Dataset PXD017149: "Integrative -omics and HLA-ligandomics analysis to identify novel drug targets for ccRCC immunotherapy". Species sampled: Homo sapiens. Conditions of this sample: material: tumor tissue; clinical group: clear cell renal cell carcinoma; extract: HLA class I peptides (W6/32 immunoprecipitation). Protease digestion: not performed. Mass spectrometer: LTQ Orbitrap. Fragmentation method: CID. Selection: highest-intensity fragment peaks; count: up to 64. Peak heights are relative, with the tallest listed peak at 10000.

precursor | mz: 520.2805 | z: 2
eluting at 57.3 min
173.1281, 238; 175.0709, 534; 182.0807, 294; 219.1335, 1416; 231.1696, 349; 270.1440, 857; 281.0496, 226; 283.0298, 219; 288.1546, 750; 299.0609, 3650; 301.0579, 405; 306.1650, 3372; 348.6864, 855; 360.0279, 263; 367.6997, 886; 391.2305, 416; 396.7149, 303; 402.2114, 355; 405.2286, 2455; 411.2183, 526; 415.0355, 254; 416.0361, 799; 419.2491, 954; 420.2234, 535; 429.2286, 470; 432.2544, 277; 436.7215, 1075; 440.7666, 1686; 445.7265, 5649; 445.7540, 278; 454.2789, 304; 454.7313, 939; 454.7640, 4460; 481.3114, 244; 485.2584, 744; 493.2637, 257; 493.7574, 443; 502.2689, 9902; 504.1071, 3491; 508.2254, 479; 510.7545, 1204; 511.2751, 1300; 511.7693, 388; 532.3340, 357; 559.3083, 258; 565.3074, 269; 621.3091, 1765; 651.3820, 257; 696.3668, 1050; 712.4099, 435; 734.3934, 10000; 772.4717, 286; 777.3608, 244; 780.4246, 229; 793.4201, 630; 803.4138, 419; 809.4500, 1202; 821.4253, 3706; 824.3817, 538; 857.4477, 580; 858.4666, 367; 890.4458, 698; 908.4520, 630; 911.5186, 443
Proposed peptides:
1) HQNQLLSSL: 0.99
Modified residues: none; Molecular formula: C44H74N14O15; Error: +0.6 ppm; Bonds covered: 5 of 8; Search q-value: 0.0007; Species: Homo sapiens; Stretches of unproven order: H1-Q4
Peak identities: internal SS 175.0709; y2 219.1335; y3-H2O 288.1546; y3 306.1650; b6++ 367.6997; b7-H2O++ 402.2114; b7++ 411.2183; y4 419.2491; b8-H2O++ 445.7265; b8++ 454.7313; b4 508.2254; precursor-H2O++ 511.2751; precursor-NH3++ 511.7693; y5 532.3340; b5 621.3091; b6 734.3934; b7-H2O 803.4138; b7 821.4253; b8-H2O 890.4458; b8 908.4520
Likely co-fragmented peptide: KESTLHLVL, 2+, precursor 520.31. Ions: y2 231.1696; y4 481.3114; b5 559.3083; b6 696.3668; b7 809.4500; y8 911.5186